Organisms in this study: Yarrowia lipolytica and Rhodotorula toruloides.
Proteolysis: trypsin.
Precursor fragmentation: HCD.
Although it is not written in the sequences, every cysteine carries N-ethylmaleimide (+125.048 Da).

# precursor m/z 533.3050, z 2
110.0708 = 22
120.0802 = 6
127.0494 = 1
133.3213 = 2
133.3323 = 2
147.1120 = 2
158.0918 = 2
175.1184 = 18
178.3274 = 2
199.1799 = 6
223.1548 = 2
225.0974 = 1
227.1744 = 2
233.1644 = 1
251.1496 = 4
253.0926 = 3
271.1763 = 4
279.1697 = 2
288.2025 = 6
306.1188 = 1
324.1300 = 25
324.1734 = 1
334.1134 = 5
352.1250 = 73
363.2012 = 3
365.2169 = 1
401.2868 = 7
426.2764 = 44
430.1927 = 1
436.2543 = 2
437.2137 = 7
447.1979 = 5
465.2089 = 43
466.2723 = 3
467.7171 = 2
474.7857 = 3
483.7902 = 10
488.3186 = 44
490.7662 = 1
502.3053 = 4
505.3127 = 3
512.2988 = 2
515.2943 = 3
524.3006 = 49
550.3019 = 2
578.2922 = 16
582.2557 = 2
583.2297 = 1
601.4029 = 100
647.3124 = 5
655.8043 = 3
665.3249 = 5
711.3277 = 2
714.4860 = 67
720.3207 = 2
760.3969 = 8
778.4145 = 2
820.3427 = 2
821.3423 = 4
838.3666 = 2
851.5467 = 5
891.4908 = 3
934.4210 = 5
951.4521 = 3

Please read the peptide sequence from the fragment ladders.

Precursor (2+) at m/z 533.3050: neutral mass 1064.595 Da.

y series read C-terminus first; origin at water plus a proton (19.018):
y1 175.1184: +156.1006 = R
y2 288.2025: +113.0841 = L/I
y3 401.2868: +113.0843 = L/I
y4 488.3186: +87.0318 = S
y5 601.4029: +113.0843 = L/I
y6 714.4860: +113.0831 = L/I
y7 851.5467: +137.0607 = H
What is left from the last y ion to MH+: 214.06 = a gap, not read here

b ladder as read from the N-terminus, with a proton (1.007) as the base:
b(n) 352.1250: +351.1177 = a gap, not read here
b(n) 465.2089: +113.0839 = L/I
b(n) 578.2922: +113.0833 = L/I
b(n) 665.3249: +87.0327 = S
b(n) 778.4145: +113.0896 = L/I
b(n) 891.4908: +113.0763 = L/I
Gap between the last b ion and the whole peptide (MH+, less water): 156.10 = R

Together the steps give <214.06>HLLSLLR, with each open stretch written as its mass. L is written for L/I.

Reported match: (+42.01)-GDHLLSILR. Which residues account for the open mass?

(+42.01)-GD weighs 214.059, for the gap of 214.06.
The peptide's calculated mass is 1064.598 Da.

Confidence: 0.99
Peak identities: y5 at 601.4029; b3 at 352.1250; y6 at 714.4860; precursor-H2O 2+ at 524.3006; y7 2+ at 426.2764; y4 at 488.3186; b4 at 465.2089; a3 at 324.1300; imm H at 110.0708; y1 at 175.1184; b5 at 578.2922; y8 2+ at 483.7902; b7-H2O at 760.3969; a4 at 437.2137; y3 at 401.2868; y2 at 288.2025; LL-CO internal at 199.1799; b6-H2O at 647.3124; b6 at 665.3249; b4-H2O at 447.1979; y7 at 851.5467; b3-H2O at 334.1134; y2-NH3 at 271.1763; HL internal at 251.1496; b8 at 891.4908; y8-H2O 2+ at 474.7857; DH internal at 253.0926; HL-CO internal at 223.1548; y1-NH3 at 158.0918; b7 at 778.4145; LL internal at 227.1744; a5 at 550.3019; DH-CO internal at 225.0974